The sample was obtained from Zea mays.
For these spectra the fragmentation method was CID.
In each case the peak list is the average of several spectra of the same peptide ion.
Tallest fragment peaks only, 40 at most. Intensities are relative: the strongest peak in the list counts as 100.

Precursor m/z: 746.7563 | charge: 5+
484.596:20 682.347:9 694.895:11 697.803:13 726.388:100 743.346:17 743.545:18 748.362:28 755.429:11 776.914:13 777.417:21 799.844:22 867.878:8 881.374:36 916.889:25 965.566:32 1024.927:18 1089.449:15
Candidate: RPEEIGAGDQGHM(ox)FGYATDETPELM(ox)PLSHVLATK - 0.90
Elemental formula: C161H249N43O55S2; Explained intensity: 89%; Bonds covered: 10 of 33; Residues whose order the peaks leave open: R1-G6, A7-M13, F14-G15, T18-D19, P22-M25, P26-L27, S28-K34
What each peak is: 484.596: y13+++ | 682.347: b6 | 697.803: b13++ | 726.388: y13++ | 743.346: precursor-NH3^5 | 743.545: precursor-NH3^5 isotope | 755.429: y7 | 776.914: y14++ | 777.417: y14++ isotope | 799.844: b15++ | 881.374: b16++ | 916.889: b17++ | 965.566: y9 | 1024.927: b19++ | 1089.449: b20++